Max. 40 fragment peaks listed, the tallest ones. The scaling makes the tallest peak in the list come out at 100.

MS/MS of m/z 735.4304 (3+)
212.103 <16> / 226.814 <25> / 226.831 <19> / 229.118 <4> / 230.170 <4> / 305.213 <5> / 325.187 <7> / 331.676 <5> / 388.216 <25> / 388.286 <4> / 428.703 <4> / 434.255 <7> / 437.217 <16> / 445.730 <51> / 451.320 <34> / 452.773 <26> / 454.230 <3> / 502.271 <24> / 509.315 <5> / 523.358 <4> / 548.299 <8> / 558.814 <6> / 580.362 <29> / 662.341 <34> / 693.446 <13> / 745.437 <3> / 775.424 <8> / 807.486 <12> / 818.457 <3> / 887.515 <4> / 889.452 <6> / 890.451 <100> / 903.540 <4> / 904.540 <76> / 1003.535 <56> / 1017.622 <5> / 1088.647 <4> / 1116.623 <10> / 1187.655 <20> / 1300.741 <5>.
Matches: {"[+304.2071]-ENNLDLLALPNLEK[+304.2071]": "confident"}
Modified residues: a TMTpro tag on the N-terminus and a TMTpro tag on K14
Mass error: -0.7 ppm
Intensity explained: 70%
Protein's organism: Bdellovibrio bacteriovorus
Neutral mass: 2203.269 Da
Ion assignments: y(1) (451.320), y(2) (580.362), y(3) (693.446), y(4) (807.486), y(5) (904.540), y(5)^2 (452.773), y(6) (1017.622), y(6)^2 (509.315), b(1) (434.255), b(2) (548.299), b(3) (662.341), b(4) (775.424), b(5) (890.451), b(6) (1003.535), b(7) (1116.623), b(8) (1187.655), b(9) (1300.741), y(5)-NH3 (887.515), PN internal (212.103), LD internal (229.118), LPN internal (325.187), PNLE internal (454.230), cleaved tag (305.213)

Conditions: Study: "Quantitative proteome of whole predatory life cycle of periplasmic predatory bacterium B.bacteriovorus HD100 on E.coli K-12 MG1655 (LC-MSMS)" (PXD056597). Sample origin: Bdellovibrio bacteriovorus HD100. Recorded for this sample: strain: HD100 and K-12 MG1655; material: cell pellet; genotype: wild type; medium: Ca/HEPES buffer. Cleaved with trypsin. The measurements were made on Orbitrap Fusion Lumos.